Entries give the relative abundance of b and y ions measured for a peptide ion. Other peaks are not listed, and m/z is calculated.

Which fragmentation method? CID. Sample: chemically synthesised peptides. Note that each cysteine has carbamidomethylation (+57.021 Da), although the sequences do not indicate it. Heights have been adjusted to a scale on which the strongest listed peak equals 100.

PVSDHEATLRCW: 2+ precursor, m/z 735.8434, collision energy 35
284.1605: 5 (b3)
365.1278: 12 (y2)
399.1874: 27 (b4)
475.7325: 2 (b9++)
521.2289: 39 (y3)
536.2463: 60 (b5)
553.7831: 14 (b10++)
594.2667: 7 (y9++)
634.3130: 71 (y4)
637.7828: 97 (y10++)
665.2889: 42 (b6)
687.3170: 33 (y11++)
806.3978: 100 (y6)
837.3737: 11 (b8)
935.4404: 79 (y7)
950.4578: 17 (b9)
1072.4993: 79 (y8)
1106.5588: 20 (b10)
1187.5262: 16 (y9)
1274.5582: 37 (y10)
1373.6267: 2 (y11)

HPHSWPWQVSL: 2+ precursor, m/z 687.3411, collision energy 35
219.1339: 3 (y2)
235.1190: 14 (b2)
318.2024: 3 (y3)
371.6746: 3 (b6++)
372.1779: 3 (b3)
446.2609: 3 (y4)
459.2099: 2 (b4)
464.7143: 2 (b7++)
528.7436: 67 (b8++)
570.2853: 11 (y9++)
578.2778: 100 (b9++)
618.8116: 3 (y10++)
621.7938: 67 (b10++)
632.3402: 3 (y5)
645.2892: 18 (b5)
729.3930: 21 (y6)
742.3420: 2 (b6)
915.4723: 3 (y7)
928.4213: 5 (b7)
1002.5043: 2 (y8)
1056.4799: 14 (b8)
1139.5632: 9 (y9)
1155.5482: 6 (b9)

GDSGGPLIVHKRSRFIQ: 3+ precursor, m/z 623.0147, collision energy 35
260.1605: 2 (y2)
374.1306: 5 (b5)
467.7827: 5 (y7++)
585.8464: 56 (y9++)
642.3884: 21 (y10++)
698.9304: 12 (y11++)
747.4568: 79 (y12++)
775.9675: 70 (y13++)
796.4199: 5 (b9)
804.4783: 100 (y14++)
847.9943: 77 (y15++)
860.9839: 5 (b16++)

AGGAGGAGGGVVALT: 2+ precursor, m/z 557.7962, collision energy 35
233.1496: 8 (y2)
304.1867: 8 (y3)
403.2551: 11 (y4)
442.2045: 61 (b7)
499.2259: 8 (b8)
502.3235: 3 (y5)
673.3879: 8 (y8)
712.3373: 17 (b11)
811.4057: 39 (b12)
858.4680: 3 (y11)
882.4428: 100 (b13)
995.5269: 36 (b14)

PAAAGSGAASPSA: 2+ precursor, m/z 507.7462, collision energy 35
169.0972: 2 (b2)
177.0870: 3 (y2)
240.1343: 4 (b3)
274.1397: 63 (y3)
311.1714: 4 (b4)
361.1718: 61 (y4)
368.1928: 3 (b5)
432.2089: 13 (y5)
455.2249: 20 (b6)
560.2675: 7 (y7)
583.2834: 14 (b8)
647.2995: 2 (y8)
654.3206: 75 (b9)
704.3210: 5 (y9)
741.3526: 100 (b10)
775.3581: 6 (y10)
838.4053: 1 (b11)
925.4374: 3 (b12)

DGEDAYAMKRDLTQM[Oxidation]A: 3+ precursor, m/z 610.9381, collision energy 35
173.0557: 1 (b2)
237.0903: 9 (y2)
302.0983: 12 (b3)
365.1489: 4 (y3)
417.1252: 7 (b4)
425.7080: 2 (y7++)
466.1966: 7 (y4)
488.1623: 12 (b5)
489.7555: 19 (y8++)
491.2028: 5 (b9++)
555.2758: 7 (y9++)
569.2533: 29 (b10++)
579.2807: 37 (y5)
590.7943: 41 (y10++)
626.7668: 5 (b11++)
651.2256: 6 (b6)
672.3259: 36 (y11++)
683.3088: 8 (b12++)
694.3076: 6 (y6)
707.8445: 41 (y12++)
722.2628: 6 (b7)
733.8326: 24 (b13++)
765.3580: 100 (y13++)
797.8619: 72 (b14++)
829.8793: 40 (y14++)
850.4088: 5 (y7)
853.3033: 7 (b8)
858.3900: 6 (y15++)
871.3796: 38 (b15++)
978.5037: 6 (y8)